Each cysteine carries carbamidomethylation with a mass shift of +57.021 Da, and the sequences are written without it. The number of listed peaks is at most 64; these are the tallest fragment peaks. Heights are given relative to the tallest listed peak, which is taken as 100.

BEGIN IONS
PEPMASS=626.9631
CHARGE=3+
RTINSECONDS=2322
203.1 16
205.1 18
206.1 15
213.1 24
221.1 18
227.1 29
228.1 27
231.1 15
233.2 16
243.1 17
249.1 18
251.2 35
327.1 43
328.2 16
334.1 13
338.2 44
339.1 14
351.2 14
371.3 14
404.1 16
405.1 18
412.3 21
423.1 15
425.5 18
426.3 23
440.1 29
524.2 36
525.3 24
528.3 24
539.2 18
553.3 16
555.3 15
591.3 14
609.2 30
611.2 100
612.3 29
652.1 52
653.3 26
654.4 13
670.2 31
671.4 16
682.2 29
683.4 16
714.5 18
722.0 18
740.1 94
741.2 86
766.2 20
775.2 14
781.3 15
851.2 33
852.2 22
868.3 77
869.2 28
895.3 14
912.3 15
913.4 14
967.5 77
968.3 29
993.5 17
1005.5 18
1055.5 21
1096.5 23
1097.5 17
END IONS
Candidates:
  ETPDNILEVQESGEYR, 0.99
Formula: C79H123N21O32 | Precursor mass error: +1.7 ppm | Explained intensity: 40% | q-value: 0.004 | Protein: Fc receptor-like protein 5 (FCRL5, Q96RD9) | Residues: 69-84 | Organism: Homo sapiens | Precursor neutral mass: 1877.867 Da
Marked peaks:
m/z 611.2: y(5)
m/z 740.1: y(6)
m/z 868.3: y(7)
m/z 967.5: y(8)
m/z 338.2: y(2)
m/z 524.2: y(4)
m/z 670.2: b(6)
m/z 968.3: y(8) iso1
m/z 612.3: y(5) iso1
m/z 869.2: y(7) iso1
m/z 1096.5: y(9)
m/z 766.2: b(7)-NH3
m/z 539.2: b(5)-H2O
m/z 1097.5: y(9) iso1
m/z 671.4: b(6) iso1
m/z 203.1: a(2)
m/z 912.3: b(8)
m/z 231.1: b(2)

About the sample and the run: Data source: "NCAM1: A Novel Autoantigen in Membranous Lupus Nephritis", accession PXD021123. Sample from Homo sapiens. Proteins were proteolysed with trypsin. The mass spectrometer was Orbitrap Fusion Lumos. Fragment m/z values are accurate only to about 0.5.